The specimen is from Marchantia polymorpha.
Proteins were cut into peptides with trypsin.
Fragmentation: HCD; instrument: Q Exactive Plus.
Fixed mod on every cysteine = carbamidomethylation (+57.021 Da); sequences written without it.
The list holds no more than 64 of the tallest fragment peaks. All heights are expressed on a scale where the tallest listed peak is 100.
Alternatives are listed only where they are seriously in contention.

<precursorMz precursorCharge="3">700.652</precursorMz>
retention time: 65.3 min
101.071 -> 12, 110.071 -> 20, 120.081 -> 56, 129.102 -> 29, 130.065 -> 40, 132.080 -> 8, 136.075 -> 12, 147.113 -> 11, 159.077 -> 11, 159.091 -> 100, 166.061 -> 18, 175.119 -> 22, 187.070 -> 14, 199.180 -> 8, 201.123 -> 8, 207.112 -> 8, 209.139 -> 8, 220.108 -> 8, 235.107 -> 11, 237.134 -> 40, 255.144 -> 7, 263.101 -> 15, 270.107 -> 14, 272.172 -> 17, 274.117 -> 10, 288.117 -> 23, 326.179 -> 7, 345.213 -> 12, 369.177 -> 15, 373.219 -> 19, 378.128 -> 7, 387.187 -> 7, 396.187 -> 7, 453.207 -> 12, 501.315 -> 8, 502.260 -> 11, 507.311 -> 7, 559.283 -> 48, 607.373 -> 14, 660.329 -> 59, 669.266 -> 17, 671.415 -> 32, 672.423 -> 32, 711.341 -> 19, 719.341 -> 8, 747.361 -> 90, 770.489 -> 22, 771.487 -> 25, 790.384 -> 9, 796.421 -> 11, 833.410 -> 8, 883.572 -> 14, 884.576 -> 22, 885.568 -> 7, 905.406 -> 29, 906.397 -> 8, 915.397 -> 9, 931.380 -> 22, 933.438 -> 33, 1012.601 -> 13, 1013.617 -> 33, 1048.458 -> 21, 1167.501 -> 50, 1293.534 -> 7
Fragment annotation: y1 +R = 175.119, y2 +P = 272.172, y3 +T = 373.219, y4 +E = 502.260, y5 +G = 559.283, y6 +T = 660.329, y7 +S = 747.361, y8 +W = 933.438, y9 +D = 1048.458, b2 +VH = 237.134, b8 = 719.341, b9 +A = 790.384, b10 +D = 905.406, b10^2 = 453.207, b12 +FD = 1167.501, y2-NH3 = 255.144, y11-NH3 = 1293.534, a2 = 209.139, int SA = 159.077, int AD = 187.070, int DF-CO = 235.107, int DF = 263.101, int TGE-H2O = 270.107, int WS = 274.117, int TGE = 288.117, int DFD = 378.128, int PGGPS = 396.187, imm. H = 110.071, imm. F = 120.081, imm. W = 159.091
Matches: {"VHPGGPSSADFDWSTGETPR": 0.99}
Chemical formula: C91H130N26O32 | Monoisotopic mass: 2098.9344 Da | Bonds covered: 13 of 19 | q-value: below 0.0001 | Source protein: MBD domain-containing protein (AXG93_3102s1610, A0A176W8J5) | Protein positions: 66-85 | Protein's organism: Marchantia polymorpha | Observed mass: 2098.934 Da